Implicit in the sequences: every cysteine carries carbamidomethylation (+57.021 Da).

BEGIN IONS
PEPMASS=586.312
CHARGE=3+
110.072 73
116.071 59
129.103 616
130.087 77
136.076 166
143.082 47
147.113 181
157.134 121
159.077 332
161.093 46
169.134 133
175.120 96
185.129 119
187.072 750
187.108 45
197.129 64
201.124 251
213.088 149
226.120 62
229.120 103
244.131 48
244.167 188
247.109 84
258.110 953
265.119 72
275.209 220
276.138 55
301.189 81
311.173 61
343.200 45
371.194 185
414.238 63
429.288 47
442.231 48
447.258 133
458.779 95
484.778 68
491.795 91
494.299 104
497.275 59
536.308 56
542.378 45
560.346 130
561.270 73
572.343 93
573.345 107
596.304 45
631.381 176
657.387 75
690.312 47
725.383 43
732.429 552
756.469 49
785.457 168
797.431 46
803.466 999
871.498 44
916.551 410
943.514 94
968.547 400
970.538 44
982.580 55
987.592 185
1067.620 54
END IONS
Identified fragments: {"y1 +K": 147.113, "y2 +P": 244.167, "y3 +G": 301.189, "y4 +K": 429.288, "y5 +I": 542.378, "y6 +D": 657.387, "y7 +V": 756.469, "y8 +D": 871.498, "y9 +P": 968.547, "y9²⁺": 484.778, "y10 +V": 1067.620, "b2 +VE": 229.120, "b6": 690.312, "y1-H2O": 129.103, "y1-NH3": 130.087, "b7-CH4SO": 725.383, "a2": 201.124}
Candidate: VEGEM(ox)KVPDVDIKGPK
Confidence in the match: firm, 99%
Other contenders: nothing close
PTMs: oxidation on M5
Protein: Neuroblast differentiation-associated protein AHNAK (AHNAK, Q09666)
Organism: Homo sapiens
Order not shown by the fragments: V1-E2, G3-K6

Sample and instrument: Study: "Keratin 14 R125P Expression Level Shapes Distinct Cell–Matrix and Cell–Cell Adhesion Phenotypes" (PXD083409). The sample under study is from Homo sapiens. Sample conditions: material: integrin adhesion complexes from keratinocytes; time: 72 h culture; extract: DTBP-crosslinked integrin adhesion complex isolation, in-gel trypsin digestion. Cleavage enzyme: trypsin. MS instrument: Q Exactive HF.